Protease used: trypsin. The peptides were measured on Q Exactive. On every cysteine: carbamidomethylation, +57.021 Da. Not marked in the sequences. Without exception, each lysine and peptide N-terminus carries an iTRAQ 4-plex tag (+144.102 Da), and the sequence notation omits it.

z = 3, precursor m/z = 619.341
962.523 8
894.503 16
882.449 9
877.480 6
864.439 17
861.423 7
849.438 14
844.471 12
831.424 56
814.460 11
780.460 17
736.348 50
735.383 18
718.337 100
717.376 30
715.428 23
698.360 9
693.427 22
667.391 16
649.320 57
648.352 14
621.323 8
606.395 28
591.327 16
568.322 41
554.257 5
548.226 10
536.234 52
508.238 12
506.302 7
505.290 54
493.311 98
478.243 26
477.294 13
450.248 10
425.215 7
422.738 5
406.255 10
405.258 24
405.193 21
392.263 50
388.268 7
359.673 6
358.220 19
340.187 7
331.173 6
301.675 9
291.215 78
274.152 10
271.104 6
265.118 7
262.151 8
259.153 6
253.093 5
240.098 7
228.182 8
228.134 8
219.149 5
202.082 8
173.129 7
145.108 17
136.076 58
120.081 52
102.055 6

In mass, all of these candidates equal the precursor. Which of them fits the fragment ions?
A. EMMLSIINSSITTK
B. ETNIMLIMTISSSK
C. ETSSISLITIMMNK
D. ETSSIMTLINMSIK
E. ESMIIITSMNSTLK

EMMLSIINSSITTK, candidate A. The b and y ion matches total 14 for A, 2 for B, 3 for C, 2 for D and 2 for E.

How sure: 0.99
Labelled peaks: [(291.215, "y1"), (392.263, "y2"), (493.311, "y3"), (606.395, "y4"), (693.427, "y5"), (780.460, "y6"), (894.503, "y7"), (274.152, "b1"), (405.193, "b2"), (536.234, "b3"), (649.320, "b4"), (736.348, "b5"), (849.438, "b6"), (962.523, "b7"), (877.480, "y7-NH3"), (718.337, "b5-H2O"), (831.424, "b6-H2O"), (508.238, "a3"), (621.323, "a4"), (202.082, "internal NS"), (228.134, "internal IN"), (102.055, "immonium E"), (145.108, "intact tag")]